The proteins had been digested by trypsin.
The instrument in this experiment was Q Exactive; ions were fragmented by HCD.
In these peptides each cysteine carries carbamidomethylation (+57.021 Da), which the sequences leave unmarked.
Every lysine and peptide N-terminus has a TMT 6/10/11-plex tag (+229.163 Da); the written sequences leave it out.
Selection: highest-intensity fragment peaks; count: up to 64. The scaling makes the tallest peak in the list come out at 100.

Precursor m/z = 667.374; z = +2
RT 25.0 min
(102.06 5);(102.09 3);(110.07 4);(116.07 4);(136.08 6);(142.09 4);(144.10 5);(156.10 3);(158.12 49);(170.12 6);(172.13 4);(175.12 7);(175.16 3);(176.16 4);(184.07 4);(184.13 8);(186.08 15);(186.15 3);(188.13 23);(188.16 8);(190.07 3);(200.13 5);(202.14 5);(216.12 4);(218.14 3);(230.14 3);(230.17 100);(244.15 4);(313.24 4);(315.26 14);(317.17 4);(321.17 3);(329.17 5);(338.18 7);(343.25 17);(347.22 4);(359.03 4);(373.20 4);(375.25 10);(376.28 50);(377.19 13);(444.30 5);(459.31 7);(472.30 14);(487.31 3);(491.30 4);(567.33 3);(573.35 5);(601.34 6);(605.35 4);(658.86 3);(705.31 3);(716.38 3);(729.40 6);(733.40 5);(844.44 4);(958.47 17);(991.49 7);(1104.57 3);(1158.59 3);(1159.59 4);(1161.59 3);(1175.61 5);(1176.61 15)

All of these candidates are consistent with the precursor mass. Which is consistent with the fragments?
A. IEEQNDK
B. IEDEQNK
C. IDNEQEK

Answer A: IEEQNDK.

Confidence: confident
Assignments: 102.06: E immonium; 230.17: whole tag; 315.26: a1+; 343.25: b1+; 376.28: y1+; 444.30: a2+; 472.30: b2+; 491.30: y2+; 573.35: a3+; 601.34: b3+; 605.35: y3+; 658.86: precursor-NH3++; 716.38: y4-NH3+; 729.40: b4+; 733.40: y4+; 844.44: y5-H2O+; 958.47: b6+; 991.49: y6+